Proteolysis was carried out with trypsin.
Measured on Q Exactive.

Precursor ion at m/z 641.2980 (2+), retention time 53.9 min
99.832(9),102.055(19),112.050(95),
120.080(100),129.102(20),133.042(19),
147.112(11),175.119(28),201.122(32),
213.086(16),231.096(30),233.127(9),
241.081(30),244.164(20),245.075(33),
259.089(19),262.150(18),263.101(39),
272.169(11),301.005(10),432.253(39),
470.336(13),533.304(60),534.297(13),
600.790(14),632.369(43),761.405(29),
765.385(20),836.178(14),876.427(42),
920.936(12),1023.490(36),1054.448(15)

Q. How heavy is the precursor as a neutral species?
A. 1280.581 Da, where the mass equals 2 times (m/z − 1.00728).

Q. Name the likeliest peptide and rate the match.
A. EEFDEVTGLSR, 0.99

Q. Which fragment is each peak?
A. a1 at 102.06, imm F at 120.08, y1 at 175.12, int. VT at 201.12, a2 at 231.10, b2-H2O at 241.08, int. DE at 245.08, b2 at 259.09, y2 at 262.15, int. FD at 263.10, y4 at 432.25, y5 at 533.30, y6 at 632.37, y7 at 761.41, y8 at 876.43, y9 at 1023.49

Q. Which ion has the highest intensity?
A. The peak at m/z 120.080 is imm F: the immonium ion of phenylalanine.

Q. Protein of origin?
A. DNA-directed RNA polymerase subunit beta' (rpoC, A0A0K2G9J9), residues 1042 to 1052.